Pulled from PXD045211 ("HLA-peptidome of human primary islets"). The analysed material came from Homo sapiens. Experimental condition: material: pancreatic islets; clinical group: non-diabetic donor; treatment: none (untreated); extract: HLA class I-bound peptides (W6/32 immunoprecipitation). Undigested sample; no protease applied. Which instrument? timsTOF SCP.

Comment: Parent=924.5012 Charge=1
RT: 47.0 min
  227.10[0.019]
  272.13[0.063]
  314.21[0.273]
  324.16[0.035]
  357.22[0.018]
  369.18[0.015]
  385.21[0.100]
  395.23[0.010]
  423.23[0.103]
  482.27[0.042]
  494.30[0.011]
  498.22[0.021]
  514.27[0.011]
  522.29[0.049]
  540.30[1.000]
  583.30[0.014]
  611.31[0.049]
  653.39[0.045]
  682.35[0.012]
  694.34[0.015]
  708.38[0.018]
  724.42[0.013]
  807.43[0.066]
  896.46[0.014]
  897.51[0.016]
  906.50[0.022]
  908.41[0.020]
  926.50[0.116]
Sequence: AEAIPEPVV
Est. probability: 99%
Modified residues: none
Chemical formula: C42H69N9O14
Share of listed intensity explained: 87%
From protein: E3 ubiquitin-protein ligase Jade-2 (JADE2, Q9NQC1)
Protein's organism: Homo sapiens
Order not fixed by the main ion series: A1-E2, P7-V8
Peak assignments:
y5 540.30
y3 314.21
int. PEPV 423.23
b4 385.21
b8 807.43
b3 272.13
y5-H2O 522.29
b6 611.31
y6 653.39
b5 482.27
int. PEP 324.16
p-H2O 906.50
int. PE 227.10
a4 357.22
a6 583.30
y7 724.42